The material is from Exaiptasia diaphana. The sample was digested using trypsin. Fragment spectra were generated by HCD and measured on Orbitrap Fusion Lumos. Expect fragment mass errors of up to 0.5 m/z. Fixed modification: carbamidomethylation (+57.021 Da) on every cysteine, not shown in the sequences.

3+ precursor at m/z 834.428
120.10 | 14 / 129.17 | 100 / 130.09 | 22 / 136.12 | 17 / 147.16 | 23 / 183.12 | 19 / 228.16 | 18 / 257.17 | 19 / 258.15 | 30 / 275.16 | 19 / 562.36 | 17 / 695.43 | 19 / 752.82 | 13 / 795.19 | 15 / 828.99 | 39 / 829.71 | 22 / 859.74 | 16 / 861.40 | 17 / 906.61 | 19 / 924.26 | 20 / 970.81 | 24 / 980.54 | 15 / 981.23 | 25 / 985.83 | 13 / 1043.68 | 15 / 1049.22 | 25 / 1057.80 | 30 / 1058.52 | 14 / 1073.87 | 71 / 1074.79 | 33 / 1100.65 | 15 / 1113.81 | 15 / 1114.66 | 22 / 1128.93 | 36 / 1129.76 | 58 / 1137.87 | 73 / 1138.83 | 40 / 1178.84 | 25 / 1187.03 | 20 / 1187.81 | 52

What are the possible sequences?
KVQGELEEAEERIEGLESSLQK, probability 0.99

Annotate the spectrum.
mz,ion
129.17,y1-H2O
147.16,y1
228.16,b2
257.17,y2-H2O
258.15,y2-NH3
275.16,y2
562.36,y5
795.19,y14++
859.74,y15++
861.40,y8
924.26,y16++
970.81,b17++
980.54,y17++
1057.80,b19++
1073.87,y19++
1137.87,y20++
1187.03,y21++

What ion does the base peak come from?
The annotation at m/z 129.17 is y1-H2O, which stands for the last residue (K), charge 1+ after loss of water.